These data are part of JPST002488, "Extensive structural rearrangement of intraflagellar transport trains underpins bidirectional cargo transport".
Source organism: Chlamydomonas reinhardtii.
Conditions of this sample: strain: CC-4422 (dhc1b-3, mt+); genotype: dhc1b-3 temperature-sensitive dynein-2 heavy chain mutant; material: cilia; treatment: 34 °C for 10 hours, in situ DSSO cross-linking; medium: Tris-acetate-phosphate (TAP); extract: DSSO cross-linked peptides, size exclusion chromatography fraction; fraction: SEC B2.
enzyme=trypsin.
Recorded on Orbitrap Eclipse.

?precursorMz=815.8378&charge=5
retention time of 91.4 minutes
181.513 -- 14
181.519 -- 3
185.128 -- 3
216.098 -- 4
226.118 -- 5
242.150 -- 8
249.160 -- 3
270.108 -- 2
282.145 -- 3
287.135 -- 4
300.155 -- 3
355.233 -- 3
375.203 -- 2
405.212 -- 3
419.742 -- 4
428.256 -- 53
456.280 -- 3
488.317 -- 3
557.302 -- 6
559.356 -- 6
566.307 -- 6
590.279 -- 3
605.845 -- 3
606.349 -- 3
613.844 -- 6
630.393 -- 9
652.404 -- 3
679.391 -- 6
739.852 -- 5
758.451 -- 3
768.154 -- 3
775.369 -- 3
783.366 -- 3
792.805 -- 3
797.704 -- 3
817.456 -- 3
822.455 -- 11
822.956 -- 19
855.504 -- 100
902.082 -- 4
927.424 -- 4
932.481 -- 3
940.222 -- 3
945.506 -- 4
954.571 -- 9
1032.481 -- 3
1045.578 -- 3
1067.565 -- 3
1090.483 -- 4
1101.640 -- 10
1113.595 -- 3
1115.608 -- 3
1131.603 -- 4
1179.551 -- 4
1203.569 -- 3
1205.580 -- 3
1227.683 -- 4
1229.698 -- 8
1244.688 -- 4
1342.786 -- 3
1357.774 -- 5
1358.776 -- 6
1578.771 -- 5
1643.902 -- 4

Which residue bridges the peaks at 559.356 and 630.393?
Gap of 71.037 observed, consistent with residue mass 71.037 for alanine (A).

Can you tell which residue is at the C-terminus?
R, that is, arginine.

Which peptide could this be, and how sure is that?
ALGLTTLQM[Oxidation]VSLISQAPTTPDGMVQYIQFVPQAASIIR (99%)

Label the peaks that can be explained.
y8+	855.504
y8++	428.256
y10+	1101.640
y6+	630.393
y9+	954.571
b3+	242.150
y11+	1229.698
y5+	559.356
b13+ M+1	1358.776
int. PQ	226.118
b13+	1357.774
b12+	1244.688
int. SQ	216.098
b11+	1131.603
int. SQA	287.135
y8-NH3++	419.742
b16+	1643.902
b9+	945.506
b2+	185.128
int. PTT-H2O	282.145
y12+	1342.786
b4+	355.233
y7+	758.451
b11-H2O+	1113.595
int. PTT	300.155
y4+	488.317
b7-H2O+	652.404
int. QYI	405.212
y11-H2O++	606.349
y14++	817.456
b5+	456.280
int. QFV	375.203
int. PDG	270.108

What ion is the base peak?
It is y8+ at m/z 855.504: the last 8 residues (PQAASIIR), charge 1+.

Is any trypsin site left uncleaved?
None present.

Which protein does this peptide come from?
EF-hand domain-containing protein (CHLRE_07g347050v5, A0A2K3DL29), residues 321 to 358 (other genes whose proteins hold it: 1).